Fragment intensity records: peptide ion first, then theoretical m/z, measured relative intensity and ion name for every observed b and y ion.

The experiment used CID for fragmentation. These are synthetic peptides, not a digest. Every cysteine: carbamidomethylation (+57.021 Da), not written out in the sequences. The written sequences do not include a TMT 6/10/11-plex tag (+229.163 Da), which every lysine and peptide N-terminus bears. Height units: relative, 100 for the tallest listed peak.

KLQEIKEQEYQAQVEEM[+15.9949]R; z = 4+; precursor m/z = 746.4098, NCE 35
	322.154,7.14 [y2]
	479.310,7.14 [b4++]
	519.671,14.28 [b7+++]
	562.357,14.28 [b8+++]
	605.371,50.00 [b9+++]
	659.726,21.42 [b10+++]
	679.308,7.14 [y5]
	702.412,57.13 [b11+++]
	713.817,7.14 [y11++]
	714.481,57.13 [b6++]
	726.091,100.00 [b12+++]
	768.777,50.00 [b13+++]
	801.800,14.28 [b14+++]
	807.367,7.14 [y6]
	844.814,28.56 [b15+++]
	878.404,14.28 [y7]
	887.828,57.13 [b16+++]
	907.553,14.28 [b9++]
	936.840,7.14 [b17+++]
	989.085,14.28 [b10++]
	1053.114,14.28 [b11++]
	1088.633,14.28 [b12++]
	1152.662,7.14 [b13++]

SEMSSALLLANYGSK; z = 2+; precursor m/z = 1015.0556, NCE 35
	317.202,3.00 [b1]
	376.276,13.00 [y1]
	446.245,18.01 [b2]
	463.308,9.00 [y2]
	520.329,30.00 [y3]
	577.285,16.00 [b3]
	664.317,14.00 [b4]
	683.393,36.01 [y4]
	751.349,27.00 [b5]
	792.437,2.00 [y13++]
	797.435,64.99 [y5]
	822.386,58.98 [b6]
	868.473,100.00 [y6]
	935.471,98.00 [b7]
	981.557,77.00 [y7]
	1048.555,96.00 [b8]
	1094.641,56.98 [y8]
	1161.639,64.01 [b9]
	1207.725,30.00 [y9]
	1232.676,38.99 [b10]
	1278.762,16.00 [y10]
	1346.719,18.01 [b11]
	1365.794,16.00 [y11]
	1452.826,15.00 [y12]
	1509.782,17.00 [b12]
	1566.803,9.00 [b13]
	1583.866,12.00 [y13]
	1653.836,7.00 [b14]
	1712.909,4.00 [y14]

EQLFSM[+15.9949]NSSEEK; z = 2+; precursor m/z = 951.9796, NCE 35
	359.213,50.00 [b1]
	376.276,50.00 [y1]
	487.271,75.00 [b2]
	505.318,50.00 [y2]
	600.355,75.00 [b3]
	721.393,25.00 [y4]
	747.424,100.00 [b4]
	808.425,25.00 [y5]
	834.456,50.00 [b5]
	922.468,75.00 [y6]
	1156.535,50.00 [y8]
	1303.604,50.00 [y9]
	1527.683,25.00 [b11]

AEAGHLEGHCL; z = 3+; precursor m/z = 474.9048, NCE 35
	292.133,46.78 [y2]
	348.187,85.06 [b5++]
	364.673,2.13 [y6++]
	404.729,40.41 [b6++]
	429.191,12.77 [y3]
	430.250,38.28 [b2]
	433.203,14.89 [y7++]
	461.714,6.38 [y8++]
	486.213,10.63 [y4]
	497.232,36.16 [y9++]
	501.287,6.38 [b3]
	558.308,46.78 [b4]
	566.291,100.00 [b9++]
	615.255,31.91 [y5]
	646.306,10.63 [b10++]
	695.367,14.89 [b5]
	728.340,40.41 [y6]
	808.451,4.25 [b6]
	937.494,6.38 [b7]
	994.516,8.51 [b8]

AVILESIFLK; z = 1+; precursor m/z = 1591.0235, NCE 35
	489.360,5.00 [y2]
	513.360,13.00 [b3]
	626.444,18.99 [b4]
	636.428,24.00 [y3]
	749.512,9.00 [y4]
	755.486,42.99 [b5]
	836.544,26.00 [y5]
	842.518,48.00 [b6]
	955.603,34.01 [b7]
	965.587,12.00 [y6]
	1078.671,15.00 [y7]
	1102.671,100.00 [b8]
	1191.755,15.00 [y8]
	1215.755,50.00 [b9]
	1290.823,12.00 [y9]

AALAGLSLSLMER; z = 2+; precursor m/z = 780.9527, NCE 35
	301.207,42.99 [b1]
	304.162,2.00 [y2]
	372.244,75.00 [b2]
	418.221,8.00 [y7++]
	435.202,5.00 [y3]
	485.328,75.00 [b3]
	548.286,8.00 [y4]
	556.366,58.98 [b4]
	595.334,1.00 [y11++]
	613.387,52.98 [b5]
	630.853,1.00 [y12++]
	635.318,17.00 [y5]
	726.471,54.00 [b6]
	748.402,20.00 [y6]
	813.503,29.00 [b7]
	835.434,43.99 [y7]
	926.587,11.00 [b8]
	948.518,18.01 [y8]
	1005.540,100.00 [y9]
	1013.619,20.00 [b9]
	1076.577,97.02 [y10]
	1126.703,5.00 [b10]
	1189.661,50.00 [y11]
	1257.744,11.00 [b11]
	1260.698,52.98 [y12]
	1386.786,23.00 [b12]

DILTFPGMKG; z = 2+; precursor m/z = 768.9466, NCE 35
	345.197,24.00 [b1]
	433.297,5.00 [y2]
	458.281,26.00 [b2]
	483.768,2.00 [y7++]
	540.310,2.00 [y8++]
	564.338,6.00 [y3]
	571.365,31.01 [b3]
	596.852,4.00 [y9++]
	621.359,6.00 [y4]
	672.413,31.01 [b4]
	718.412,100.00 [y5]
	731.431,83.98 [b9++]
	819.481,34.01 [b5]
	865.480,25.00 [y6]
	916.534,4.00 [b6]
	966.528,32.01 [y7]
	973.556,6.00 [b7]
	1079.612,13.00 [y8]
	1104.596,7.00 [b8]
	1192.696,14.00 [y9]